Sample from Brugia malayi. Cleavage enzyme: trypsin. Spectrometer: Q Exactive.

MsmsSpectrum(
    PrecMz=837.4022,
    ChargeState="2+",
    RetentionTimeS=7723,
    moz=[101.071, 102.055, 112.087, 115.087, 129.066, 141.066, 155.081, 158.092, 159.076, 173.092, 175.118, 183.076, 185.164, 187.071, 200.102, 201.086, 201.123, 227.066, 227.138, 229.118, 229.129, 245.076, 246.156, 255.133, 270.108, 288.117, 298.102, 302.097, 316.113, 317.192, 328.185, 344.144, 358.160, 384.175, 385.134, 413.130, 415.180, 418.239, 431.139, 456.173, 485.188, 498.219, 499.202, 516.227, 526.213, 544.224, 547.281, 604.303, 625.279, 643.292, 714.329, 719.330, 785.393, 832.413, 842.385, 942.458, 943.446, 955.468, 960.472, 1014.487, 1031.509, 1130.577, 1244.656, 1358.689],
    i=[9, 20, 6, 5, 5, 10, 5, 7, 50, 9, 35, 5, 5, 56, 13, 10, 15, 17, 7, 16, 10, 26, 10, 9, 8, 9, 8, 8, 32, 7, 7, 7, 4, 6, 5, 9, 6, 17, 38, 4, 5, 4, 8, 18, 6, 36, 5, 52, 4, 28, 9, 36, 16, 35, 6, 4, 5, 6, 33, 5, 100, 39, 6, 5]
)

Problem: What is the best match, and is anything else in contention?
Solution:
1) DAEDLVAQIDGETAAR - 99%

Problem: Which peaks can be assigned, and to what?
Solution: 175.118 [y1], 246.156 [y2], 317.192 [y3], 418.239 [y4], 547.281 [y5], 604.303 [y6], 719.330 [y7], 832.413 [y8], 960.472 [y9], 1031.509 [y10], 1130.577 [y11], 1358.689 [y13], 187.071 [b2], 316.113 [b3], 431.139 [b4], 544.224 [b5], 643.292 [b6], 714.329 [b7], 842.385 [b8], 955.468 [b9], 158.092 [y1-NH3], 229.129 [y2-NH3], 942.458 [y9-H2O], 943.446 [y9-NH3], 1014.487 [y10-NH3], 298.102 [b3-H2O], 413.130 [b4-H2O], 526.213 [b5-H2O], 625.279 [b6-H2O], 159.076 [a2], 288.117 [a3], 516.227 [a5], 155.081 [internal TA-H2O], 173.092 [internal TA], 183.076 [internal AE-H2O], 200.102 [internal AQ], 201.086 [internal AE], 201.123 [internal DL-CO], 227.066 [internal ED-H2O], 229.118 [internal DL], 245.076 [internal ED], 302.097 [internal DGE], 328.185 [internal DLV], 358.160 [internal EDL], 415.180 [internal IDGE], 101.071 [imm(Q)], 102.055 [imm(E)], 112.087 [imm(R-NH3)]